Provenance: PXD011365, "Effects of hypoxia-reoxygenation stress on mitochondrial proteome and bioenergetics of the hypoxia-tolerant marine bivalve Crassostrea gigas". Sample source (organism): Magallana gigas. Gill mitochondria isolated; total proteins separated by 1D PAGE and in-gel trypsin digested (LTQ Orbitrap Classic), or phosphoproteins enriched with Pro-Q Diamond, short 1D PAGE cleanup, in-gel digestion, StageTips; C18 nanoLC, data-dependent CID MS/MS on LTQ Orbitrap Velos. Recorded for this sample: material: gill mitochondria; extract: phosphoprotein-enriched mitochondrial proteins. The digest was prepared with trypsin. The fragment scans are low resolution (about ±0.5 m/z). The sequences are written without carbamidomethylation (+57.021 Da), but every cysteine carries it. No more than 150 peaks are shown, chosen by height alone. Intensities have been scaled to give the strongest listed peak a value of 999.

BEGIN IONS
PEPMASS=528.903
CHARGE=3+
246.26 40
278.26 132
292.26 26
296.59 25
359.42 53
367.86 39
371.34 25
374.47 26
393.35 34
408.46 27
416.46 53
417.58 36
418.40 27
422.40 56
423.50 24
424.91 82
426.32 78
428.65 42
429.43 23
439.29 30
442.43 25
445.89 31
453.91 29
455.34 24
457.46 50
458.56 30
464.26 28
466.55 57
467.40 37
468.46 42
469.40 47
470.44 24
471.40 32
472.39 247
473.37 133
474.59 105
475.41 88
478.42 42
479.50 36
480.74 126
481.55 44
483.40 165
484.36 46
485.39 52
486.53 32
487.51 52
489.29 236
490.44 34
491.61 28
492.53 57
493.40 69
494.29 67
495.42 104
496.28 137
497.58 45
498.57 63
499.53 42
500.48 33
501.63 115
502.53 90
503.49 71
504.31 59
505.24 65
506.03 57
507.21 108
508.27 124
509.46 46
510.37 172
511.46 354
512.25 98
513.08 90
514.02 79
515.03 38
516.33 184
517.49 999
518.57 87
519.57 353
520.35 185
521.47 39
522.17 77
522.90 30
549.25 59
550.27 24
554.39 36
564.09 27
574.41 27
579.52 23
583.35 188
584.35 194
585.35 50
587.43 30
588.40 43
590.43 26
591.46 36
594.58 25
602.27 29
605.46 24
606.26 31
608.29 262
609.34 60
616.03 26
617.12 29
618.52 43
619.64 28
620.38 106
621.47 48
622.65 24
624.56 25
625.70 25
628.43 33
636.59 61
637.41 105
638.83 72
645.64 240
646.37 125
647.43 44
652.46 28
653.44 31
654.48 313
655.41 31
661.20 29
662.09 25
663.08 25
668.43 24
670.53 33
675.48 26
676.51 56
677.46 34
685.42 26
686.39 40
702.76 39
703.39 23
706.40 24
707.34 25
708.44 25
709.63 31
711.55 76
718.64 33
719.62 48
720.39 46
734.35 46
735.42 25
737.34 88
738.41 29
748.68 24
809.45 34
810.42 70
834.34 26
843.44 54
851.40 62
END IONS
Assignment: YKDAAANNENTDMK
Est. probability: 99%
Close rivals: none
Modified residues: none; Matched intensity: 15%; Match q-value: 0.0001; Species: Magallana gigas; Precursor neutral mass: 1583.687 Da; Order taken from the database: Y1-K2, D3-A6, N10-D12, M13-K14
Peak identities: y2 at 278.26 | b2 at 292.26 | b8^2 at 424.91 | y8^2 at 483.40 | b9^2 at 489.29 | y5 at 608.29 | y5 iso1 at 609.34 | b6 at 620.38 | b6 iso1 at 621.47 | b12^2 at 654.48 | y6 at 737.34 | y6 iso1 at 738.41 | y7 at 851.40